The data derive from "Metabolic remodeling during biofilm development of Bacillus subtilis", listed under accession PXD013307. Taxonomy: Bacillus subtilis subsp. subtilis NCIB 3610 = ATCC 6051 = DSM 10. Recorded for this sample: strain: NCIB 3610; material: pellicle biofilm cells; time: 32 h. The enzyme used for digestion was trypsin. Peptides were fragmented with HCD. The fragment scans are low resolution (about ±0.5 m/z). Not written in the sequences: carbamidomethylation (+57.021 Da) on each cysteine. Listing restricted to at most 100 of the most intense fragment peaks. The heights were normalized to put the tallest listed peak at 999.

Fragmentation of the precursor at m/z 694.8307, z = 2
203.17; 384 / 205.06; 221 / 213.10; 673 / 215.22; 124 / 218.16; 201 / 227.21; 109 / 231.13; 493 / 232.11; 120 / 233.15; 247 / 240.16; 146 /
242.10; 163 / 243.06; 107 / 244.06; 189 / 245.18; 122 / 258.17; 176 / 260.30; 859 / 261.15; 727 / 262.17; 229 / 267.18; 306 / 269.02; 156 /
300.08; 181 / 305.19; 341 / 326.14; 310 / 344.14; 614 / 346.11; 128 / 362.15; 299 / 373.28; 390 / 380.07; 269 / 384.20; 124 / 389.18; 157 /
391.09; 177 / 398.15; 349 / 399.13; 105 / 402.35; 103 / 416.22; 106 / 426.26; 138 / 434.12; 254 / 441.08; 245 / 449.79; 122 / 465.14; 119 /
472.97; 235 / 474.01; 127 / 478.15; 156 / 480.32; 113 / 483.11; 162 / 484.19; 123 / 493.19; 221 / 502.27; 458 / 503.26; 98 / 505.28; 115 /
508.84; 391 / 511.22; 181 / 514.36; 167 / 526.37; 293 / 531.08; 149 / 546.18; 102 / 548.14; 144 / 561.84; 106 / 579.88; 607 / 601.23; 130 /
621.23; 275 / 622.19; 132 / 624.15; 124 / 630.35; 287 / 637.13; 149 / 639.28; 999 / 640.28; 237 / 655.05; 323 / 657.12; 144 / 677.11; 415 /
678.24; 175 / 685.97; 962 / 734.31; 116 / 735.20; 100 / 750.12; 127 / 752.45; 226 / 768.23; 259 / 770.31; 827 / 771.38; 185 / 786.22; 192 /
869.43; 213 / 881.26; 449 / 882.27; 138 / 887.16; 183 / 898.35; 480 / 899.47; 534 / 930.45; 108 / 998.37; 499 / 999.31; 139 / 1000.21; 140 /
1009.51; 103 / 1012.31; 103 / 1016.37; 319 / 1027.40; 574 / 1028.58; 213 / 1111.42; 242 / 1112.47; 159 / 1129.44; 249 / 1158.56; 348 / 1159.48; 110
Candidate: ETMEQMHEIIK
Chance of being right: 0.99
Calculated mass: 1387.6476 Da
Share of listed intensity explained: 47%
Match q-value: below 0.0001
From protein: HTH DNA-binding protein (zpcW, S5DQ32)
Protein positions: 105-115
Organism: Bacillus subtilis
Neutral mass: 1387.647 Da
Order taken from the database: E1-T2, I10-K11
Annotation: y2 = 260.30, y3 = 373.28, y4 = 502.27, y5 = 639.28, y6 = 770.31, y7 = 898.35, y8 = 1027.40, y8++ = 514.36, y9 = 1158.56, y9++ = 579.88, b2 = 231.13, b3 = 362.15, b6 = 750.12, b8 = 1016.37, b8++ = 508.84, b9 = 1129.44, y2-H2O = 242.10, b2-H2O = 213.10, b3-H2O = 344.14, b5-H2O = 601.23, b8-H2O = 998.37, b9-H2O = 1111.42, a2 = 203.17, precursor-H2O++ = 685.97, y4 isotope = 503.26, y5 isotope = 640.28, y6 isotope = 771.38, y8 isotope = 1028.58, b9-H2O isotope = 1112.47, y9 isotope = 1159.48